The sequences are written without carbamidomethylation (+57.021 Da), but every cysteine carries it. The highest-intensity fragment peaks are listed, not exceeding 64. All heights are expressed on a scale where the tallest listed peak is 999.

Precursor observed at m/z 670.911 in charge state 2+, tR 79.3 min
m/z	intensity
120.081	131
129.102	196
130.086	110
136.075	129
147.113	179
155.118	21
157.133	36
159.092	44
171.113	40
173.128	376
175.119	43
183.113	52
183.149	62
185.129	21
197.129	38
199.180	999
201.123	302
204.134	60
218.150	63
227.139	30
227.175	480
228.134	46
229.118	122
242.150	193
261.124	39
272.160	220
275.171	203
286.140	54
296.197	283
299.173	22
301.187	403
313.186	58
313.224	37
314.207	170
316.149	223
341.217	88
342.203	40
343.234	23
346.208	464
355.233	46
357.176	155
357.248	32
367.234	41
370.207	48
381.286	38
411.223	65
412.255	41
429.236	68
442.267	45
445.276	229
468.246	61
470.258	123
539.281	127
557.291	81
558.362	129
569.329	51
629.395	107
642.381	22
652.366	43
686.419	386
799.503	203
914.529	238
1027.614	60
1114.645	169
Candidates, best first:
#1 LLSLDLGALVAGAK | 0.99
Theoretical neutral mass: 1339.8075 Da | Cleavages seen: 12 of 13 | Protein: Chaperone protein ClpB (clpB, Q73K92) | Observed mass: 1339.807 Da | Stretches of unproven order: none
Peaks accounted for:
120.081	131	?
129.102	196	y1-H2O
130.086	110	y1-NH3
136.075	129	?
147.113	179	y1
155.118	21	?
157.133	36	internal-AL-CO
159.092	44	?
171.113	40	internal-LG
173.128	376	?
175.119	43	?
183.113	52	?
183.149	62	?
185.129	21	internal-AL
197.129	38	?
199.180	999	a2
201.123	302	y2-NH3
204.134	60	?
218.150	63	y2
227.139	30	?
227.175	480	b2
228.134	46	internal-VAG
229.118	122	internal-LD
242.150	193	internal-LGA
261.124	39	?
272.160	220	?
275.171	203	y3
286.140	54	internal-DLG
296.197	283	b3-H2O
299.173	22	internal-VAGA
301.187	403	?
313.186	58	?
313.224	37	?
314.207	170	b3
316.149	223	internal-SLD
341.217	88	internal-GALV
342.203	40	internal-LDL
343.234	23	?
346.208	464	y4
355.233	46	internal-LGAL
357.176	155	internal-DLGA
357.248	32	?
367.234	41	?
370.207	48	?
381.286	38	?
411.223	65	?
412.255	41	?
429.236	68	internal-LSLD
442.267	45	?
445.276	229	y5
468.246	61	?
470.258	123	?
539.281	127	?
557.291	81	?
558.362	129	y6
569.329	51	?
629.395	107	y7
642.381	22	?
652.366	43	?
686.419	386	y8
799.503	203	y9
914.529	238	y10
1027.614	60	y11
1114.645	169	y12

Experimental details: The analysed material came from Treponema denticola ATCC 35405. Sample details: strain: ATCC 35405. Digested with trypsin. What were the spectra measured on? Q Exactive.